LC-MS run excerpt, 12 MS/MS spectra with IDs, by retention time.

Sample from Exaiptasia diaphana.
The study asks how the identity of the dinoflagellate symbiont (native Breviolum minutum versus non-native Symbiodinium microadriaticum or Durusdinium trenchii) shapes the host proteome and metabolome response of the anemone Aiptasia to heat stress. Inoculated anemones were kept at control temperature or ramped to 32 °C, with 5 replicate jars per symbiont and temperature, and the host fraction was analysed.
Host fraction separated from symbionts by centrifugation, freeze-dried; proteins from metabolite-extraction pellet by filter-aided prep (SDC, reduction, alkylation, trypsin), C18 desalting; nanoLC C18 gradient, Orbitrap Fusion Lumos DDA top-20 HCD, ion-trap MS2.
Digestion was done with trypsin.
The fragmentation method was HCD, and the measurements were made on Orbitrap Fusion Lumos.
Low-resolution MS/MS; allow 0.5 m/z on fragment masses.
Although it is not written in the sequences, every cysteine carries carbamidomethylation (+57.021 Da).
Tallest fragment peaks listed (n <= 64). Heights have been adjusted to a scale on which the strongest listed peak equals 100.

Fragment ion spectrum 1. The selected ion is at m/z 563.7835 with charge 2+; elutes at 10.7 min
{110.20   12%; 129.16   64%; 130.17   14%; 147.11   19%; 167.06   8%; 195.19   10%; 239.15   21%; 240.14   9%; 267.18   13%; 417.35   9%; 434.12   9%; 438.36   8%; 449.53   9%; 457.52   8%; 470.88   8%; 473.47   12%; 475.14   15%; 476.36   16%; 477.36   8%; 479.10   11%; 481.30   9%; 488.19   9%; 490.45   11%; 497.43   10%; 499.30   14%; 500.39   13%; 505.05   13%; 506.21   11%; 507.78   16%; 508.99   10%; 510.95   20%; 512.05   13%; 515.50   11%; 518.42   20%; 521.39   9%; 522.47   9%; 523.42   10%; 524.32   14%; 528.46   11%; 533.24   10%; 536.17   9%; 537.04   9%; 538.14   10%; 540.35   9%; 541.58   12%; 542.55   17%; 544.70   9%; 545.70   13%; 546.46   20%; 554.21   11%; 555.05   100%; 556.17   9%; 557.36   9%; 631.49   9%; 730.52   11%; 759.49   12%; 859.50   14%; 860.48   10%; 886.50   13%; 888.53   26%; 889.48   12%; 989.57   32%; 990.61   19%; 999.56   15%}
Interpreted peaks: 417.35 is y3 +NQR | 518.42 is y4 +T | 631.49 is y5 +I | 759.49 is y6 +Q | 888.53 is y7 +E | 989.57 is y8 +T | 239.15 is b2 +HT | 555.05 is p-H2O^2 | 889.48 is y7 isotope | 990.61 is y8 isotope
Peptide: HTEQITNQR (99%)
PTMs: none; Explained intensity: 28%; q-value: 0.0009; Precursor neutral mass: 1125.552 Da; Residues whose order the peaks leave open: N7-R9

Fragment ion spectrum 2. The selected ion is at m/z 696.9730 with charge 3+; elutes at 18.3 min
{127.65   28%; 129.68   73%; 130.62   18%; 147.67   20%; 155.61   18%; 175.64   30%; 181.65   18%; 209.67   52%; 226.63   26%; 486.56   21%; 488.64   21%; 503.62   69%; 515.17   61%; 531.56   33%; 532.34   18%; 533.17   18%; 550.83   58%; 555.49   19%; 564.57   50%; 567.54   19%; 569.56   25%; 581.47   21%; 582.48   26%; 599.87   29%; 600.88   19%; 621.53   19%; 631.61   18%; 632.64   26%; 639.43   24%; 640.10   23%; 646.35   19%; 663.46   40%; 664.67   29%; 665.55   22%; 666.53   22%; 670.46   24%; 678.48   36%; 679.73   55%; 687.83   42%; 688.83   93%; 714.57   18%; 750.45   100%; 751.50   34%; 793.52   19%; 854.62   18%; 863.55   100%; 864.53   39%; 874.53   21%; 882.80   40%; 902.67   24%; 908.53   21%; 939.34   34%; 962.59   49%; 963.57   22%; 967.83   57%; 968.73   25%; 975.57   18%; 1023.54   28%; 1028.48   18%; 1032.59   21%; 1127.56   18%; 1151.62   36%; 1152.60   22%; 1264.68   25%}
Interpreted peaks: 663.46 is y6 | 750.45 is y7 +S | 863.55 is y8 +L | 962.59 is y9 +V | 531.56 is y10^2 +V | 1028.48 is b9 | 515.17 is b9^2 | 1127.56 is b10 +V | 564.57 is b10^2 | 646.35 is y6-NH3 or y12^2 | 670.46 is b12^2 or b6 | 751.50 is y7 isotope | 864.53 is y8 isotope | 963.57 is y9 isotope
Peptide: AHGCEDKDDVVLSCPSGSR (99%)
PTMs: only the fixed ones; Explained intensity: 29%; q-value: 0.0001; Precursor neutral mass: 2087.897 Da; Residues whose order the peaks leave open: A1-D9, C14-R19

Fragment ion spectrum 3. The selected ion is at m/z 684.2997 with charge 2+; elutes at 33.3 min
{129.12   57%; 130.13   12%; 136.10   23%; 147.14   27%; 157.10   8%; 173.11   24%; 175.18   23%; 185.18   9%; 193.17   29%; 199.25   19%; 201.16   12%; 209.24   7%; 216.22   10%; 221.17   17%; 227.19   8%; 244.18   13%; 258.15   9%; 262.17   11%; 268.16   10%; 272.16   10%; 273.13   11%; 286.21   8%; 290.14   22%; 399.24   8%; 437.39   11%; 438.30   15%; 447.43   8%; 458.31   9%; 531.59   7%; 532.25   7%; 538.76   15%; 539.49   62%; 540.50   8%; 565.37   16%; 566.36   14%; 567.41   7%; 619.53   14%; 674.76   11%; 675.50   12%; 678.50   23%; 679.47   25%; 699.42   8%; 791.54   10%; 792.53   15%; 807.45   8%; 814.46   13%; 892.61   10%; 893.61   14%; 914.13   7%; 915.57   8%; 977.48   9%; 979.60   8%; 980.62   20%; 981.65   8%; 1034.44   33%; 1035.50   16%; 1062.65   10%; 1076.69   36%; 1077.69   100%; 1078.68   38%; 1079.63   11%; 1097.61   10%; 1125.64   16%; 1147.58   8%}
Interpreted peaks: 147.14 is y1 +K | 438.30 is y3 +YQ | 539.49 is y4 +T | 699.42 is y5 +C | 814.46 is y6 +D | 977.48 is y7 +Y | 1034.44 is y8 +G | 1147.58 is y9 +L | 221.17 is b2 +GY | 129.12 is y1-H2O | 193.17 is a2 | 675.50 is p-H2O^2 | 136.10 is immonium Y | 540.50 is y4 isotope | 1035.50 is y8 isotope
Peptide: GYLGYDCTYQK (99%)
PTMs: only the fixed ones; Explained intensity: 31%; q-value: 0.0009; Precursor neutral mass: 1366.585 Da; Residues whose order the peaks leave open: G1-Y2, Y9-Q10

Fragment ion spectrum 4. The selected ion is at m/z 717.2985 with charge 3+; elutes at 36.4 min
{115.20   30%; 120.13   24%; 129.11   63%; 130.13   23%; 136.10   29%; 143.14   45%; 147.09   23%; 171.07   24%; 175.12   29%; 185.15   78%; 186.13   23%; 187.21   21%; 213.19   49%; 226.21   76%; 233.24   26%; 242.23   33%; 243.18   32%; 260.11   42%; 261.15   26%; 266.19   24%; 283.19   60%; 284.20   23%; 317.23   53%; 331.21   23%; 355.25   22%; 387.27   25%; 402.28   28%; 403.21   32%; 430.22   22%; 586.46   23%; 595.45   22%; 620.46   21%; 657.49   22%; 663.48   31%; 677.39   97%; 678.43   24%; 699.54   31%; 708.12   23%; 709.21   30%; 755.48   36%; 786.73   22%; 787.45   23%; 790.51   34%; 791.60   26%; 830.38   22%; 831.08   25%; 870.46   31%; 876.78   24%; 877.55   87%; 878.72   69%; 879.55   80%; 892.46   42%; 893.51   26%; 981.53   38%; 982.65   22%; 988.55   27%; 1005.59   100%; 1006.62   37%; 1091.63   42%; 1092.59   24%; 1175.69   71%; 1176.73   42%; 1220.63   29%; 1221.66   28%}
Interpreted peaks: 175.12 is y1 +R | 595.45 is y5 | 755.48 is y6 +C | 892.46 is y7 +H | 657.49 is y10^2 +CNF | 708.12 is y11^2 +T | 786.73 is y13^2 +GT | 830.38 is y14^2 +S | 586.46 is y15^3 +P | 266.19 is b3 +(pyro)-QGP | 988.55 is b18^2 | 120.13 is immonium F | 893.51 is y7 isotope
Peptide: (pyro)-QGPQPSGTTCNFHCSEGFR (99%)
PTMs: cyclisation to pyroglutamate on the N-terminus; Explained intensity: 15%; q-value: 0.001; Precursor neutral mass: 2148.874 Da; Residues whose order the peaks leave open: Q1-P3, G7-T8, C10-F12, S15-F18

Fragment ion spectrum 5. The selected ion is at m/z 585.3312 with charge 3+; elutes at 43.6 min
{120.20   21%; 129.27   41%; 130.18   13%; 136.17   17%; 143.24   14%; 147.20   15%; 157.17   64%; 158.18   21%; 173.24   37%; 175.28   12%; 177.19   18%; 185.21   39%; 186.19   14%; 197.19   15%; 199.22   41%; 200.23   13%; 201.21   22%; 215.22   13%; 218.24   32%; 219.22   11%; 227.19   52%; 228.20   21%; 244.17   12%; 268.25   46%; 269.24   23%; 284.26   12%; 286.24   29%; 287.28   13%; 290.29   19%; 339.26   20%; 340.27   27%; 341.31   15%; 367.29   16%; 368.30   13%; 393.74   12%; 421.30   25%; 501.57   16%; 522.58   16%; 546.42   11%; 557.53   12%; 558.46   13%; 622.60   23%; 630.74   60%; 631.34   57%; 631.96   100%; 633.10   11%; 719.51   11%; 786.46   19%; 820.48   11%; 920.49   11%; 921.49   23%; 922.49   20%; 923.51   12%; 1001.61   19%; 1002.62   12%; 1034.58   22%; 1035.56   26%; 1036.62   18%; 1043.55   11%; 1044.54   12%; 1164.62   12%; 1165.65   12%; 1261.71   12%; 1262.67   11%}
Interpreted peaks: 175.28 is y1 +R | 786.46 is y7 | 393.74 is y7^2 | 1001.61 is y10 +GAS | 129.27 is b2 +GA | 244.17 is b3 +D | 157.17 is y1-H2O | 286.24 is y2-NH3 | 339.26 is b4-H2O | 501.57 is y10^2 or y4 | 1002.62 is y10 isotope
Peptide: GADIGILIGASPSTTPKR (90%)
PTMs: none; Explained intensity: 18%; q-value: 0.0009; Precursor neutral mass: 1752.972 Da; Residues whose order the peaks leave open: G1-A2, I4-I8, G9-S11, P12-K17

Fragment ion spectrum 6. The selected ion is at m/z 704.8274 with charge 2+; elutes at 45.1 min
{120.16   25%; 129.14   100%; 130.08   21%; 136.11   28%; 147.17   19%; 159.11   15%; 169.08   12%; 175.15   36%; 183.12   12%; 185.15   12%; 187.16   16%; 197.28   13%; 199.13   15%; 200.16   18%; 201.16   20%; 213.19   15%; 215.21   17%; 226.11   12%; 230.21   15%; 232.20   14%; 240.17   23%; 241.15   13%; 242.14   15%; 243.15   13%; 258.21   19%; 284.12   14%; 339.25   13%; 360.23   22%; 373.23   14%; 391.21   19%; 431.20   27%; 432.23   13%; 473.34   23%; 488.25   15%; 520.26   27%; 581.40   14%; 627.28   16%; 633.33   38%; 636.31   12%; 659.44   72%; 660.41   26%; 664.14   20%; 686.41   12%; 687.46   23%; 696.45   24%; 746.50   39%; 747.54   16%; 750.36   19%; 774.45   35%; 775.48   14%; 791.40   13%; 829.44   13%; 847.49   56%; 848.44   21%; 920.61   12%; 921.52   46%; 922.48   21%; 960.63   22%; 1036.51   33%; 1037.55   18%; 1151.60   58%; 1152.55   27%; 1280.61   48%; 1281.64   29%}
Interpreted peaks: 175.15 is y1 +R | 232.20 is y2 +G | 360.23 is y3 +Q | 473.34 is y4 +L | 659.44 is y5 +W | 774.45 is y6 +D | 921.52 is y7 +F | 1036.51 is y8 +D | 1151.60 is y9 +D | 1280.61 is y10 +E | 258.21 is b2 +KE | 373.23 is b3 +D | 488.25 is b4 +D | 750.36 is b6 +FD | 215.21 is y2-NH3 | 240.17 is b2-H2O | 230.21 is a2 | 120.16 is immonium F | 159.11 is immonium W | 660.41 is y5 isotope | 775.48 is y6 isotope | 922.48 is y7 isotope | 1037.55 is y8 isotope | 1152.55 is y9 isotope | 1281.64 is y10 isotope
Peptide: KEDDFDWLQGR (99%)
PTMs: none; Explained intensity: 45%; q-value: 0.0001; Precursor neutral mass: 1407.640 Da; Residues whose order the peaks leave open: none

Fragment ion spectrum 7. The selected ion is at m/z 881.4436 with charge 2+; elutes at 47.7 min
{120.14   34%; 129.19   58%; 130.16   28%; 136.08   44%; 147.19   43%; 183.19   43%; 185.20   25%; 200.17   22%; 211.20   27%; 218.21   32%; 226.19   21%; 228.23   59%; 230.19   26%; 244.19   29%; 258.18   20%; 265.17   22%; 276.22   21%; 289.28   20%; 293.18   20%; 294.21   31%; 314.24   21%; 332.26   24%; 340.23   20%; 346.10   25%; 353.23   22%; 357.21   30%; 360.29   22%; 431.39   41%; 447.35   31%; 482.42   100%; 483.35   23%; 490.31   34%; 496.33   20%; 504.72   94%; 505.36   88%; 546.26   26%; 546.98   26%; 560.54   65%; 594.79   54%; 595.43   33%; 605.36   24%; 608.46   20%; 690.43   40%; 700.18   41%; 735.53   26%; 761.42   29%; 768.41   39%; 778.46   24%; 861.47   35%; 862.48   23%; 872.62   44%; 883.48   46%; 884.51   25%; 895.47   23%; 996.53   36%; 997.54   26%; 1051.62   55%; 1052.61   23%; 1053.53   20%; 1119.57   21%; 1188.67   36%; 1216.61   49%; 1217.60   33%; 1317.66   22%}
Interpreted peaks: 147.19 is y1 +K | 218.21 is y2 +A | 289.28 is y3 +A | 360.29 is y4 +A | 447.35 is y5 +S | 895.47 is y9 | 1051.62 is y11 +GV | 1188.67 is y12 +H | 594.79 is y12^2 | 700.18 is y14^2 +PI | 735.53 is y15^2 +A | 293.18 is b2 +EY | 768.41 is b7 | 1216.61 is b11 | 129.19 is y1-H2O | 200.17 is y2-H2O | 346.10 is b3-H2O | 265.17 is a2 | 546.26 is y6 or a5 | 872.62 is p-H2O^2 | 136.08 is immonium Y | 1052.61 is y11 isotope | 1217.60 is b11 isotope
Peptide: EYAPIHGVADYVSAAAK (99%)
PTMs: none; Explained intensity: 36%; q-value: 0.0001; Precursor neutral mass: 1760.873 Da; Residues whose order the peaks leave open: E1-Y2, P4-I5, A9-Y11

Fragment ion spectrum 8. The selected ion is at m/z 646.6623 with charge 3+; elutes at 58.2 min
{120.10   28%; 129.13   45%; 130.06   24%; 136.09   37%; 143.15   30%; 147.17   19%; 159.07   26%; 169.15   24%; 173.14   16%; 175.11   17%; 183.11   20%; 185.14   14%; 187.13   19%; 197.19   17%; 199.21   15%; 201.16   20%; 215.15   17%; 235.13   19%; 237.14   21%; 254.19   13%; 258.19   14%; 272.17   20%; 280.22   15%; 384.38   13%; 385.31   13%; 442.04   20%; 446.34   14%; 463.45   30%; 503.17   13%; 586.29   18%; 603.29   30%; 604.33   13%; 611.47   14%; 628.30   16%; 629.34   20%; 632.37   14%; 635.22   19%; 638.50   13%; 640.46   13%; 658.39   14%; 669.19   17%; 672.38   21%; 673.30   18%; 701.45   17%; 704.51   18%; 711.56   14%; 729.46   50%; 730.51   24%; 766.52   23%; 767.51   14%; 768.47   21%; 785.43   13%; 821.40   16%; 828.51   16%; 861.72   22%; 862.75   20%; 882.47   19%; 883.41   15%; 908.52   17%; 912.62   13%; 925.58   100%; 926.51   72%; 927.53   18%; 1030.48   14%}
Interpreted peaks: 175.11 is y1 +R | 446.34 is y4 +TLG | 672.38 is y6 +PE | 729.46 is y7 +G | 828.51 is y8 +V | 925.58 is y9 +P | 463.45 is y9^2 | 603.29 is b6 | 586.29 is b6-NH3 | 882.47 is b18^2 or b9-H2O | 604.33 is b6 isotope | 730.51 is y7 isotope | 926.51 is y9 isotope
Peptide: CVDNGGPISIPVGPETLGR (90%)
PTMs: only the fixed ones; Explained intensity: 31%; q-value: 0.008; Precursor neutral mass: 1936.965 Da; Residues whose order the peaks leave open: C1-G6, P7-I10, P14-E15, T16-G18

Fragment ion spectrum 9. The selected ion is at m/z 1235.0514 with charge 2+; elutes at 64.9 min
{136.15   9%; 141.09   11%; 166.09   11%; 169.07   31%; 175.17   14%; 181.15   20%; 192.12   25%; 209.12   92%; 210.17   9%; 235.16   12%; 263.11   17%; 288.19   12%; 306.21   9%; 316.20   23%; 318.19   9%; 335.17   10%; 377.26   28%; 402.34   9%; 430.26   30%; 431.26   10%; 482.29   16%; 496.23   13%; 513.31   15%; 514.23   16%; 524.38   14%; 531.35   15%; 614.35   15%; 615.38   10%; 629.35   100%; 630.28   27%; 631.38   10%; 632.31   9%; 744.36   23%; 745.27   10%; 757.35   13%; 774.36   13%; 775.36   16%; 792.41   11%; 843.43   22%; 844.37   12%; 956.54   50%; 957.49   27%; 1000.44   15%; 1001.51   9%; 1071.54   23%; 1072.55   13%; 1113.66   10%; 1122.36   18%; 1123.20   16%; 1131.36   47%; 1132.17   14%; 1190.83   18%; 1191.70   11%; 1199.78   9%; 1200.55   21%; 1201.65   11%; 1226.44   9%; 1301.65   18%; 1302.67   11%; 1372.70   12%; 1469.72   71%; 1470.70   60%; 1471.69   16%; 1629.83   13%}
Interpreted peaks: 175.17 is y1 +R | 335.17 is y2 +C | 482.29 is y3 +F | 629.35 is y4 +F | 744.36 is y5 +D | 843.43 is y6 +V | 956.54 is y7 +I | 1071.54 is y8 +D | 1200.55 is y9 +E | 1301.65 is y10 +T | 1372.70 is y11 +A | 1469.72 is y12 +P | 1629.83 is y13 +C | 1131.36 is y19^2 | 1199.78 is y20^2 +H | 209.12 is b2 +AH | 306.21 is b3 +P | 377.26 is b4 +A | 524.38 is b5 +F | 1000.44 is b9 | 757.35 is b14^2 | 318.19 is y2-NH3 | 192.12 is b2-NH3 | 288.19 is b3-H2O | 181.15 is a2 | 496.23 is a5 | 630.28 is y4 isotope | 745.27 is y5 isotope | 844.37 is y6 isotope | 957.49 is y7 isotope | 1001.51 is b9 isotope | 1072.55 is y8 isotope | 1201.65 is y9 isotope | 1302.67 is y10 isotope | 1470.70 is y12 isotope
Peptide: AHPAFNTTCPATEDIVDFFCR (99%)
PTMs: only the fixed ones; Explained intensity: 68%; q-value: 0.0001; Precursor neutral mass: 2468.088 Da; Residues whose order the peaks leave open: N6-T8

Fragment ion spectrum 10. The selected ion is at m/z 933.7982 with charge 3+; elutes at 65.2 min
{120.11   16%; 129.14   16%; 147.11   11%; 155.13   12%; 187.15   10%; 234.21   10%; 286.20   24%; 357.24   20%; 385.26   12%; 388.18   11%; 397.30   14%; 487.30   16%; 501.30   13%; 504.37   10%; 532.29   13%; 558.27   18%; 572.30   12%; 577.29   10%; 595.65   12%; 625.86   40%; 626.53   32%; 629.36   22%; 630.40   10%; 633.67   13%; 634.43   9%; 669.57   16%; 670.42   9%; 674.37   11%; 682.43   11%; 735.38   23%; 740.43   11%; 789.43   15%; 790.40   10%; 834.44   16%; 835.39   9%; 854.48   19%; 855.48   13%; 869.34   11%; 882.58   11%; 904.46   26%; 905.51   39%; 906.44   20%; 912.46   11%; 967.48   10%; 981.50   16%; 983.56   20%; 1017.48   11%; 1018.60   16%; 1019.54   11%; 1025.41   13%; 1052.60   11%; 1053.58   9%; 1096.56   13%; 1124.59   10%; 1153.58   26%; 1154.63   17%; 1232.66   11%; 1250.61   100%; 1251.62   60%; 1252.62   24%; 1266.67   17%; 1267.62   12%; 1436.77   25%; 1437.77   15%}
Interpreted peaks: 147.11 is y1 +K | 234.21 is y2 +S | 577.29 is y5 +DDL | 740.43 is y6 +Y | 854.48 is y7 +N | 983.56 is y8 +E | 1096.56 is y9 +L | 1153.58 is y10 +G | 1250.61 is y11 +P | 625.86 is y11^2 | 682.43 is y12^2 +I | 286.20 is b3 +LGD | 385.26 is b4 +V | 532.29 is b5 +F | 629.36 is b6 +P | 1266.67 is b12 | 1436.77 is b14 +VA | 129.14 is y1-H2O | 1232.66 is y11-H2O | 674.37 is b13-H2O^2 | 357.24 is a4 | 504.37 is a5 | 1052.60 is a10 | 120.11 is immonium F | 630.40 is b6 isotope | 855.48 is y7 isotope | 1154.63 is y10 isotope | 1251.62 is y11 isotope | 1267.62 is b12 isotope | 1437.77 is b14 isotope
Peptide: LGDVFPVNHTADVAIPGLENYDDLSK (99%)
PTMs: none; Explained intensity: 54%; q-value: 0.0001; Precursor neutral mass: 2798.373 Da; Residues whose order the peaks leave open: L1-D3, V7-D12, V13-A14, D22-L24

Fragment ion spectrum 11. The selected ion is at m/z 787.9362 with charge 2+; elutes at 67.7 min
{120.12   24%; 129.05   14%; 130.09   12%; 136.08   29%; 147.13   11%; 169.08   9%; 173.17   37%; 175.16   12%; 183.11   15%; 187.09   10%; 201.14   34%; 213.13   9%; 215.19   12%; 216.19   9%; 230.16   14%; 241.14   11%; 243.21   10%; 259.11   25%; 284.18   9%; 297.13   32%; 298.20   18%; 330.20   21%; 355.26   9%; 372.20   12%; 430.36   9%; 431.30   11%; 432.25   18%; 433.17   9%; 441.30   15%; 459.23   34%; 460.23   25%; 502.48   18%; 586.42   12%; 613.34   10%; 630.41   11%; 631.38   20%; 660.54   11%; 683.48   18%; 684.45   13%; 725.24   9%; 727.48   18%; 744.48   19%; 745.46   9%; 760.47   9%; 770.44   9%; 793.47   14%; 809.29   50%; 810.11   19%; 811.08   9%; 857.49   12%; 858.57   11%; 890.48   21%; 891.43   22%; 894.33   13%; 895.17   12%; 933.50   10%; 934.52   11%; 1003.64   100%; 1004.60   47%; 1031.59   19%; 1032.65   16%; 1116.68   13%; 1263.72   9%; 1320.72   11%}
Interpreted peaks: 147.13 is y1 +K | 630.41 is y5 | 793.47 is y6 +Y | 1003.64 is y8 +PL | 1116.68 is y9 +I | 744.48 is y12^2 +LEE | 201.14 is b2 +SL | 330.20 is b3 +E | 459.23 is b4 +E | 129.05 is y1-H2O | 243.21 is y2-NH3 | 355.26 is y3-H2O | 613.34 is y5-NH3 | 183.11 is b2-H2O | 441.30 is b4-H2O | 173.17 is a2 | 431.30 is a4 | 502.48 is y4 or y8^2 | 136.08 is immonium Y | 1004.60 is y8 isotope
Peptide: SLEEIPLYQELLK (99%)
PTMs: none; Explained intensity: 42%; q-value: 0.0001; Precursor neutral mass: 1573.858 Da; Residues whose order the peaks leave open: P6-L7, Q9-L12

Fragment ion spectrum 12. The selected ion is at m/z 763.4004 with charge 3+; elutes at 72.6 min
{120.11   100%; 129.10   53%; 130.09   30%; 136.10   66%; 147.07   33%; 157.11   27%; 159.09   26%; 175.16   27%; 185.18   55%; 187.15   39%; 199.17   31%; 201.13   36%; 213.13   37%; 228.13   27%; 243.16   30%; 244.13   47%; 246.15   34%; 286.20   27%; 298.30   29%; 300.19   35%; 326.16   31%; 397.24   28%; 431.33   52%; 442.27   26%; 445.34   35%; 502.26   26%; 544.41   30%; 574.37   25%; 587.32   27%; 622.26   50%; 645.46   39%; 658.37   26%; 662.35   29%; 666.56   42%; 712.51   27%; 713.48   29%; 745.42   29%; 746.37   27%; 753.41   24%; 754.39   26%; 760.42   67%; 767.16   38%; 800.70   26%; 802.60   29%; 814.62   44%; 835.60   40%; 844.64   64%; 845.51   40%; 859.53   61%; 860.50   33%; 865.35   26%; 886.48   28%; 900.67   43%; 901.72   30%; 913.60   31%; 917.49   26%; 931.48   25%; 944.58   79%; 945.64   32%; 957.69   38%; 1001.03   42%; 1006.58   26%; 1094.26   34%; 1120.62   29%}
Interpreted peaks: 147.07 is y1 +K | 574.37 is y5 | 645.46 is y6 +A | 760.42 is y7 +D | 859.53 is y8 +V | 1006.58 is y9 +F | 1120.62 is y10 +N | 666.56 is y12^2 +PN | 185.18 is b2 +LA | 298.30 is b3 +I | 445.34 is b4 +F | 544.41 is b5 +V | 886.48 is b9 | 957.69 is b10 +A | 157.11 is a2 | 243.16 is y2-NH3 or y4-H2O^2 | 120.11 is immonium F | 860.50 is y8 isotope
Peptide: LAIFVVGADAPNNFVDAANELK (99%)
PTMs: none; Explained intensity: 31%; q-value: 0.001; Precursor neutral mass: 2287.179 Da; Residues whose order the peaks leave open: L1-A2, V6-D9, P11-N12, A18-L21